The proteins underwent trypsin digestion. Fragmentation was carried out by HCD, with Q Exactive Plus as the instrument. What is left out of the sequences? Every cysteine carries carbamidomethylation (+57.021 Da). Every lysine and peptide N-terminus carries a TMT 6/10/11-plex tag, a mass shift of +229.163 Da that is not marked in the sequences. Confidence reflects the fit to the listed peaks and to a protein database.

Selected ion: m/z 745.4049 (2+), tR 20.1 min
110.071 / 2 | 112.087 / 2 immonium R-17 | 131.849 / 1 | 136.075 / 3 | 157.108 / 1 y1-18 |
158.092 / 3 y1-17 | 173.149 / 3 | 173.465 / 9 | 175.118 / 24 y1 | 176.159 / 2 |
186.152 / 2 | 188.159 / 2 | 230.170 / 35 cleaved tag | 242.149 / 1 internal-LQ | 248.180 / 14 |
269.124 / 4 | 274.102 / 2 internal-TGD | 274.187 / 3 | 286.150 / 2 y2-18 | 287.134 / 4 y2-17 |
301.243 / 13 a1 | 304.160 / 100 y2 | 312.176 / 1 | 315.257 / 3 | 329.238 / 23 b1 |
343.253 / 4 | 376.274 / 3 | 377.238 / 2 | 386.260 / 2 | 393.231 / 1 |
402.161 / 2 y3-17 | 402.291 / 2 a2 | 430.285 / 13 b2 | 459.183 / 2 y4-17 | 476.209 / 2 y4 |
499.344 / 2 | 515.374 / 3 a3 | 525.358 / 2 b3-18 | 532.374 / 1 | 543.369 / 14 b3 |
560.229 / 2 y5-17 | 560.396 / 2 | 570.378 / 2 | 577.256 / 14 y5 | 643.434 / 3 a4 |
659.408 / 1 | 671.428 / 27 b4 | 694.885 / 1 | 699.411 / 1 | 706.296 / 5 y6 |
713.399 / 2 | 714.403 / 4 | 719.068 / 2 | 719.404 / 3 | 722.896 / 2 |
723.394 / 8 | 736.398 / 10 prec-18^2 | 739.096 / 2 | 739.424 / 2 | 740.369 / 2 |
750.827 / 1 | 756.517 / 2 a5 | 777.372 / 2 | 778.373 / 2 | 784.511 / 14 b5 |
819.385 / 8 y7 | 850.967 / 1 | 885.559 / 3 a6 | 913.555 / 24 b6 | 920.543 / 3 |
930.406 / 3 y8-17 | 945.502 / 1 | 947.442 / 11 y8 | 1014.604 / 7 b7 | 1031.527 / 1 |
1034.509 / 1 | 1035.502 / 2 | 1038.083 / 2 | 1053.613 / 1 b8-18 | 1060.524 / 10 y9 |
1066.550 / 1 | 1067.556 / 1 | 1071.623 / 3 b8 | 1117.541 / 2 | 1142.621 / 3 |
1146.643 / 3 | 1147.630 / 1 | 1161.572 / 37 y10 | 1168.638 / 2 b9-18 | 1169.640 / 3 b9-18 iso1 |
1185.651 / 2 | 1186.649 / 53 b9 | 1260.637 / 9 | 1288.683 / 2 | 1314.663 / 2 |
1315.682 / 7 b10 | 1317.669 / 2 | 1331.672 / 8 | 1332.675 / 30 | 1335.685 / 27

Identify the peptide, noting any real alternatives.
VTLQLETGDER - 99%

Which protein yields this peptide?
Uncharacterized protein (CTHT_0055930, G0SC49, Chaetomium thermophilum), residues 354 to 364.

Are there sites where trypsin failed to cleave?
None were missed.

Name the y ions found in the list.
y1, y2, y4, y5, y6, y7, y8, y9 and y10.